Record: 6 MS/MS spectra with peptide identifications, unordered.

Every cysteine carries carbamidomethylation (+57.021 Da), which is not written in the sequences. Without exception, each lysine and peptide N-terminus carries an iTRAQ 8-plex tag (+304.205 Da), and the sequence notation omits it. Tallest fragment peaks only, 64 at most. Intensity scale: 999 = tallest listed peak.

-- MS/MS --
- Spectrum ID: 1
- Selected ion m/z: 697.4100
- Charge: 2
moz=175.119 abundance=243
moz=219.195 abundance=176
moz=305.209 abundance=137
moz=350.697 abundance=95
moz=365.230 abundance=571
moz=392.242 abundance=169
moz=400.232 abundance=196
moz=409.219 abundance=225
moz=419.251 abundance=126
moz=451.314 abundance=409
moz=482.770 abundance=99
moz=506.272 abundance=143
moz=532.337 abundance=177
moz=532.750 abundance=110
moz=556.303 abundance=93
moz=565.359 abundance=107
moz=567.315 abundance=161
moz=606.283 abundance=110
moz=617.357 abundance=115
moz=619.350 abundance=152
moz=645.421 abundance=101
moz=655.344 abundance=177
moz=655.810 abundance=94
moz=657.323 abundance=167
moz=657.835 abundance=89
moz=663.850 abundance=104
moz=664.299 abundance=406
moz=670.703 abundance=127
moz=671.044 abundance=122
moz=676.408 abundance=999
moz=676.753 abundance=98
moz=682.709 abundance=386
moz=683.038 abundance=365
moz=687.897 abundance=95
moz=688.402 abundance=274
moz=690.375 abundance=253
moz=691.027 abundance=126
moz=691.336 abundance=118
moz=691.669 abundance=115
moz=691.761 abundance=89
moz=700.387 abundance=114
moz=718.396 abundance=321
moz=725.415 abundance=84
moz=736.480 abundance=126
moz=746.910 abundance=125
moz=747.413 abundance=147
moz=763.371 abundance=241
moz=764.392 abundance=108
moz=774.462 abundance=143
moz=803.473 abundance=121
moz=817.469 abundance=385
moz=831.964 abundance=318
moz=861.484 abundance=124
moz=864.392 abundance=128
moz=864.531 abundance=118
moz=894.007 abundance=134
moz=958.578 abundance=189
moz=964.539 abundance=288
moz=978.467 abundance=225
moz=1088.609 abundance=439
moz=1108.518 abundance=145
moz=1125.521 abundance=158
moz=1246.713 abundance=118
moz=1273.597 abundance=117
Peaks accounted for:
  175.119 y1 +R
  506.272 y4 +APY
  619.350 y5 +L
  861.484 y7 +LE
  419.251 b1 +N
  532.337 b2 +I
  645.421 b3 +L
  774.462 b4 +E
  958.578 b6 +LA
  687.897 parent-H2O^2
  688.402 parent-NH3^2
  305.209 whole tag
Peptide call: NILELAPYR isolated at M+1 (prob. 90%)

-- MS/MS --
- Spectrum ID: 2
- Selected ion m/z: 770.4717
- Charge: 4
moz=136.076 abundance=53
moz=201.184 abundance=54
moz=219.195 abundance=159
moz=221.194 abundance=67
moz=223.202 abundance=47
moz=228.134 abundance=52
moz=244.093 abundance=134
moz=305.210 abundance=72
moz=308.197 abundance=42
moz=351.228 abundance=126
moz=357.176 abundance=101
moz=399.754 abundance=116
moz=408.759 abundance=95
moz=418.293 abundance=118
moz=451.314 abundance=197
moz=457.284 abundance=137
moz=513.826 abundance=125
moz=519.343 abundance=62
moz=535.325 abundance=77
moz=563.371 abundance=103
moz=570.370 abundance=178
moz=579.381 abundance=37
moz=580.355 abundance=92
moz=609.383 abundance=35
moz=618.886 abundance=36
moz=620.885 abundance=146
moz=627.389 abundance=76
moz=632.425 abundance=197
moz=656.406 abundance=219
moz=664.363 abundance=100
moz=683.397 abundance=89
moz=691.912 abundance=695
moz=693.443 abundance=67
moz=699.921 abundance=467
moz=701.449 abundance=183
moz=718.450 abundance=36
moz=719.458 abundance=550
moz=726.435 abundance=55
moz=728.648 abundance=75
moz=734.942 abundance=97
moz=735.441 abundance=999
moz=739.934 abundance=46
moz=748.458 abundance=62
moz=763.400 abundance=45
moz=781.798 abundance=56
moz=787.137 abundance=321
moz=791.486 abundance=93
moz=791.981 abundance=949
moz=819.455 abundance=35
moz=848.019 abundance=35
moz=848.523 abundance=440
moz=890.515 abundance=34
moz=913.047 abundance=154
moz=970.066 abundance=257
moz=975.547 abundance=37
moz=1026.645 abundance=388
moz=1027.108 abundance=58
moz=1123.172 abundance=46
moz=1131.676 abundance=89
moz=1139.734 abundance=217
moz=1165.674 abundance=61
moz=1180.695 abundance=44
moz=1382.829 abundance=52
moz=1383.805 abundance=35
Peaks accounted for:
  451.314 y1 +K
  580.355 y2 +E
  693.443 y3 +L
  563.371 y4^2 +K
  620.885 y5^2 +D
  656.406 y6^2 +A
  699.921 y7^2 +S
  735.441 y8^2 +A
  791.981 y9^2 +I
  848.523 y10^2 +L
  913.047 y11^2 +E
  970.066 y12^2 +N
  1131.676 y15^2 +PLL
  787.137 y16^3 +P
  418.293 b1 +L
  519.343 b2 +T
  632.425 b3 +I
  719.458 b4 +S
  1026.645 b7 +PPL
  1139.734 b8 +L
  726.435 y8-H2O^2
  1123.172 y15-NH3^2
  701.449 b4-H2O
  228.134 internal LN
  244.093 internal NE
  308.197 internal PPL
  357.176 internal LNE
  535.325 internal PPLLN
  664.363 internal PPLLNE
  305.210 whole tag
Peptide call: LTISPPLLNELIASADKLEK isolated at M+1 (prob. 99%)

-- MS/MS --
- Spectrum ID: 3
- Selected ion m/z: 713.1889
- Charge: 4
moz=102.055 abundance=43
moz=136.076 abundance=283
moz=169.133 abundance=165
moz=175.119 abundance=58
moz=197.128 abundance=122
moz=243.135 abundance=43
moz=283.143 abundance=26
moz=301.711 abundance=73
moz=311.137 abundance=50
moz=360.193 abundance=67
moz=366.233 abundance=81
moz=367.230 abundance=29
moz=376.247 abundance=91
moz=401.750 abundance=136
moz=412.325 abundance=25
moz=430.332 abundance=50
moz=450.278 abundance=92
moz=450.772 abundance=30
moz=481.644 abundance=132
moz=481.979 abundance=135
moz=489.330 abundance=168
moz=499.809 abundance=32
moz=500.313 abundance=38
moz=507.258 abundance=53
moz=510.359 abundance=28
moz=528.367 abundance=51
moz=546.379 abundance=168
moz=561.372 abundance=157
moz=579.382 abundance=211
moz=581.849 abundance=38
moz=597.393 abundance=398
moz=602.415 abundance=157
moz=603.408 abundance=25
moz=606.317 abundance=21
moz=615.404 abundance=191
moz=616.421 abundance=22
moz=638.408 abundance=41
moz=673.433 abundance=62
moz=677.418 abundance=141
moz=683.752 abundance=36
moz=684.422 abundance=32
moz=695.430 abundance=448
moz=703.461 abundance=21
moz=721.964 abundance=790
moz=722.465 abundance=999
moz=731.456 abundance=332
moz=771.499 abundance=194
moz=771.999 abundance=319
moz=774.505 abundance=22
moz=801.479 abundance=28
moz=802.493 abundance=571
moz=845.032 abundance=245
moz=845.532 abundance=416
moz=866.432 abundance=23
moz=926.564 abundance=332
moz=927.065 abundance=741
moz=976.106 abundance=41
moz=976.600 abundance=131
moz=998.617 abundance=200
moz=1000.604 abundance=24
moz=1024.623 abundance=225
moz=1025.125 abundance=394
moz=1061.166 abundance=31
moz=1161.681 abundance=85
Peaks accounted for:
  175.119 y1 +R
  638.408 y5
  673.433 y12^2
  721.964 y13^2 +P
  481.644 y13^3
  771.499 y14^2 +V
  845.032 y15^2 +F
  926.564 y16^2 +Y
  976.106 y17^2 +V
  1024.623 y18^2 +P
  376.247 b1 +A
  489.330 b2 +I
  602.415 b3 +L
  731.456 b4 +Q(+0.98)
  802.493 b5 +A
  998.617 b7 +PV
  1161.681 b8 +Y
  703.461 a4
  774.505 a5
  360.193 internal PVY
  507.258 internal PVYF
  136.076 Imm-Y
  481.979 y13^3+i
  722.465 y13^2+i
  771.999 y14^2+i
  845.532 y15^2+i
  1025.125 y18^2+i
Peptide call: AILQ(+0.98)APVYFVPPLLLTAVPPIRR (prob. 99%)

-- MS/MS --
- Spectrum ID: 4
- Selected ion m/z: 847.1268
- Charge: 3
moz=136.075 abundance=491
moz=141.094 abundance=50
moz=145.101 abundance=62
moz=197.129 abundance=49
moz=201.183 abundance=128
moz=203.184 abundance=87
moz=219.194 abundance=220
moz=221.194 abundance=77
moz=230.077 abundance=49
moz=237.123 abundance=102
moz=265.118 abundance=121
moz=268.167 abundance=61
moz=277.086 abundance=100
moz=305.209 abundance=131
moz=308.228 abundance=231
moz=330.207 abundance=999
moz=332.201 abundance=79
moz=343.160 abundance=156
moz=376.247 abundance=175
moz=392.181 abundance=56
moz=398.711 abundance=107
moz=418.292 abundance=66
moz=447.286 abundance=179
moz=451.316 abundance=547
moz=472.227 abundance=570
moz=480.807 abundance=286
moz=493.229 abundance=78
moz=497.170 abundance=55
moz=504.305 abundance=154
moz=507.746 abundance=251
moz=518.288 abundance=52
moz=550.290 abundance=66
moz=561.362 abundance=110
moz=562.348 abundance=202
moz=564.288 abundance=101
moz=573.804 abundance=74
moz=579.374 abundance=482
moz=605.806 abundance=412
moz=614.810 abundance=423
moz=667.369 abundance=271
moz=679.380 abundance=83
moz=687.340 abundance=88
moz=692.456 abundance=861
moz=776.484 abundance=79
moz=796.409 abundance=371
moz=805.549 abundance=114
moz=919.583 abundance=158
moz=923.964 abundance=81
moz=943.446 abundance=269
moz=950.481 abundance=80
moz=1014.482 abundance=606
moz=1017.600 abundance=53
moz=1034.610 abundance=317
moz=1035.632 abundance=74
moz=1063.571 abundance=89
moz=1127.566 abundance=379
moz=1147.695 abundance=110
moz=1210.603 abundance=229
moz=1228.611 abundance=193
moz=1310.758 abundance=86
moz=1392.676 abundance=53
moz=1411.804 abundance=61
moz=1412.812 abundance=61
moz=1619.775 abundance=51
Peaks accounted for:
  451.316 y1 +K
  579.374 y2 +Q
  692.456 y3 +L
  805.549 y4 +I
  919.583 y5 +N
  1034.610 y6 +D
  1147.695 y7 +L
  1310.758 y8 +Y
  1411.804 y9 +T
  376.247 b1 +A
  447.286 b2 +A
  504.305 b3 +G
  667.369 b4 +Y
  796.409 b5 +E
  943.446 b6 +M(+15.99)
  1014.482 b7 +A
  1127.566 b8 +I
  1228.611 b9 +T
  1619.775 b12 +YLD
  561.362 y2-H2O
  562.348 y2-NH3
  950.481 b7-CH4SO
  1063.571 b8-CH4SO
  1210.603 b9-H2O
  230.077 internal DN
  237.123 internal TY-CO
  265.118 internal TY
  277.086 internal EM(+15.99)
  343.160 internal LDN
  392.181 internal YLD
  493.229 internal TYLD
  497.170 internal GYEM(+15.99)
  136.075 Imm-Y
  305.209 whole tag
  1412.812 y9+i
Peptide call: AAGYEM(+15.99)AITYLDNILQK isolated at M+1 (prob. 99%)

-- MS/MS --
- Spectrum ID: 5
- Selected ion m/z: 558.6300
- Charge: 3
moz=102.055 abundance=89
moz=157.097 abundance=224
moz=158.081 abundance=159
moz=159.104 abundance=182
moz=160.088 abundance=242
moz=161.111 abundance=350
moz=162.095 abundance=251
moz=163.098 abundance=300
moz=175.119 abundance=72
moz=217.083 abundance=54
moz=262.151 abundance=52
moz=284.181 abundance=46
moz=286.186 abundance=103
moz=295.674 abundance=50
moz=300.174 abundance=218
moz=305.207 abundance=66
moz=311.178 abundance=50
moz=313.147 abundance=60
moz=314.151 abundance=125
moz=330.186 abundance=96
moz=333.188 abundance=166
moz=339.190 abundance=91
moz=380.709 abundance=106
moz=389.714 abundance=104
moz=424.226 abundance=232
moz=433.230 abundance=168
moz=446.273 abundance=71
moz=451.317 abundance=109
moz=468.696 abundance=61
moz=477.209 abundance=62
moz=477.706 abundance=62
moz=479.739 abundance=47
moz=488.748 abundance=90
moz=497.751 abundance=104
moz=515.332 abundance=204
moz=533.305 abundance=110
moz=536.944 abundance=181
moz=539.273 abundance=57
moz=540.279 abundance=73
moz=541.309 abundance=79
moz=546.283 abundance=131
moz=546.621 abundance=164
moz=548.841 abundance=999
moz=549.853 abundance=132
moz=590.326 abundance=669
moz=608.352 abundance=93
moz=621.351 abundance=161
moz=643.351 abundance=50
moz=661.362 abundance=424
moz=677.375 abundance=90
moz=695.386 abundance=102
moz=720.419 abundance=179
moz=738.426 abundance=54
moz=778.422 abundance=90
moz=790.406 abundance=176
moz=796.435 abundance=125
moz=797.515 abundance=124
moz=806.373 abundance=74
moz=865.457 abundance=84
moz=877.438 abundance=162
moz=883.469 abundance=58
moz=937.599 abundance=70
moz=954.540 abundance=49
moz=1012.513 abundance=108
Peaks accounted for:
  175.119 y1 +R
  262.151 y2 +S
  333.188 y3 +A
  446.273 y4 +L
  533.305 y5 +S
  590.326 y6 +G
  661.362 y7 +A
  790.406 y8 +E
  877.438 y9 +S
  608.352 b3 +TTT
  695.386 b4 +S
  796.435 b5 +T
  883.469 b6 +S
  1012.513 b7 +E
  643.351 y7-H2O
  677.375 b4-H2O
  778.422 b5-H2O
  865.457 b6-H2O
  102.055 Imm-E
Peptide call: TTTSTSEAGSLASR isolated at M+1 (prob. 99%)

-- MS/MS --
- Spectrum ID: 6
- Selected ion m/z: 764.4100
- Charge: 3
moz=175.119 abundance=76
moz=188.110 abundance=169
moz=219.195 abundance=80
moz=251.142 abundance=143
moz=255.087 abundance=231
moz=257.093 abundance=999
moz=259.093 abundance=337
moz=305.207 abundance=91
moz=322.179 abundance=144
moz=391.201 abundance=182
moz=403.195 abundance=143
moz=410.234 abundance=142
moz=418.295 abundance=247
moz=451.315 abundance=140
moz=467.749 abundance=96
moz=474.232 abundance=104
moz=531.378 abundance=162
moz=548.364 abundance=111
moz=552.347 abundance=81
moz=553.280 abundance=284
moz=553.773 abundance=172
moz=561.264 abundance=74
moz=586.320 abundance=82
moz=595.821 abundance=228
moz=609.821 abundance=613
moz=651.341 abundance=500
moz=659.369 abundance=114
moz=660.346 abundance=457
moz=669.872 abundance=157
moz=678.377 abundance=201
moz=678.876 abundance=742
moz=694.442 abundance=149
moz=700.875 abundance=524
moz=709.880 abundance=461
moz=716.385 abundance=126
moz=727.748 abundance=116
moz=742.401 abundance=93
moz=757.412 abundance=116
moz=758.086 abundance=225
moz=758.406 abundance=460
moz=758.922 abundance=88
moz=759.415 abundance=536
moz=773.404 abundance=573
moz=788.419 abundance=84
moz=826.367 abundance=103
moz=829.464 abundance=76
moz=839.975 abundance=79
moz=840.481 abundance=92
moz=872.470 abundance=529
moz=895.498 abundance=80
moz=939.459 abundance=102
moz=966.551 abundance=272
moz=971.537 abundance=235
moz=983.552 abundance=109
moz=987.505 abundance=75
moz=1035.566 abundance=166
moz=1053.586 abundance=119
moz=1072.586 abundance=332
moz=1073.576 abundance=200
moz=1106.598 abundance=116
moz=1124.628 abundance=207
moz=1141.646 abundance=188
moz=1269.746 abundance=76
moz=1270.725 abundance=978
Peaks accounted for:
  175.119 y1 +R
  716.385 y6
  773.404 y7 +G
  872.470 y8 +V
  971.537 y9 +V
  1072.586 y10 +T
  678.876 y13^2 +GNL
  410.234 b4^2
  467.749 b5^2 +D
  553.280 b7^2 +GN
  609.821 b8^2 +L
  660.346 b9^2 +T
  709.880 b10^2 +V
  759.415 b11^2 +V
  669.872 y13-H2O^2
  651.341 b9-H2O^2
  700.875 b10-H2O^2
  758.406 parent-NH3^3
Peptide call: TYIHDGNLTVVGGWAVQR isolated at M+1 (prob. 99%)

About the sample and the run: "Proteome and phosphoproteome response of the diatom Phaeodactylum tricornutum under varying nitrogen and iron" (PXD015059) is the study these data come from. The sample material stems from Phaeodactylum tricornutum. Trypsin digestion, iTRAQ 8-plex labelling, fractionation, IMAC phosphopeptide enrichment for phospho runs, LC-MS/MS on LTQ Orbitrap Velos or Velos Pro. Digestion: trypsin. Instrument: LTQ Orbitrap Velos.